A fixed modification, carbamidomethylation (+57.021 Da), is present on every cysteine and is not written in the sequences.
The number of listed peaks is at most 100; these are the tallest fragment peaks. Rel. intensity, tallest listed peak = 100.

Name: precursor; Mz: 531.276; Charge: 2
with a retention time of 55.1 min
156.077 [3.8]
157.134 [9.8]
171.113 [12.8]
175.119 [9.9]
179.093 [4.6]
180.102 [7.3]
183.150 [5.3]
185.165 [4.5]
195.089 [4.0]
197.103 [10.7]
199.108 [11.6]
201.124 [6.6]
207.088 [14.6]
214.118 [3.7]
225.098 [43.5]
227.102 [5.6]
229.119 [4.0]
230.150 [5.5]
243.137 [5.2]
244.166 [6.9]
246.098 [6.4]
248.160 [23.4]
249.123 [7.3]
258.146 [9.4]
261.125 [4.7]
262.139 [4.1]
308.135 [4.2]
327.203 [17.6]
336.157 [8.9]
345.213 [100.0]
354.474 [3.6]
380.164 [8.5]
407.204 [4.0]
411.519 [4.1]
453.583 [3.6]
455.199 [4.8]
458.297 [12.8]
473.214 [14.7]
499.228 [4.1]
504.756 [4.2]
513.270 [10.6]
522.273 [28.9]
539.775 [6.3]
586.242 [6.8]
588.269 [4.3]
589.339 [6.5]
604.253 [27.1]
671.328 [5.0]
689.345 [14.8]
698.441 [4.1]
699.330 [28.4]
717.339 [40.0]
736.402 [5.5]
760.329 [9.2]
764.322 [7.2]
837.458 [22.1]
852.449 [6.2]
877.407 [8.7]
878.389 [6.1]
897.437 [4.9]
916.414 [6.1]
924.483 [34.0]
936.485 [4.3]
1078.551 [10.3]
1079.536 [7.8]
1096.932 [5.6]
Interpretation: HSTFMLPTK
Chance of being right: 99%
PTMs: none | Monoisotopic mass: 1060.5376 Da | Protein: Uncharacterized protein aq_820 (aq_820, O67001) | Protein's organism: Aquifex aeolicus | Stretches of unproven order: T8-K9
Explained peaks: 171.113 internal-PT-CO; 197.103 a2; 199.108 internal-PT; 207.088 b2-H2O; 225.098 b2; 230.150 y2-H2O; 248.160 y2; 249.123 internal-TF; 308.135 b3-H2O; 327.203 y3-H2O; 336.157 internal-STF; 345.213 y3; 380.164 internal-TFM; 455.199 b4-H2O; 458.297 y4; 473.214 b4; 522.273 parent-H2O^2; 586.242 b5-H2O; 589.339 y5; 604.253 b5; 689.345 a6; 699.330 b6-H2O; 717.339 b6; 736.402 y6; 837.458 y7; 897.437 b8-H2O; 924.483 y8

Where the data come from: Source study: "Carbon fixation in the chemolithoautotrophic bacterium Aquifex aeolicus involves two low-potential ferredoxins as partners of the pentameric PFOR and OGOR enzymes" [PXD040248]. Source species: Aquifex aeolicus. Experimental condition: strain: VF5; material: cells; medium: SME mineral medium with thiosulfate under H2/CO2; time: late exponential phase; extract: total protein extract (5% SDS), S-Trap digestion. Protease for the digest: trypsin. Instrument = Q Exactive; fragmentation = HCD.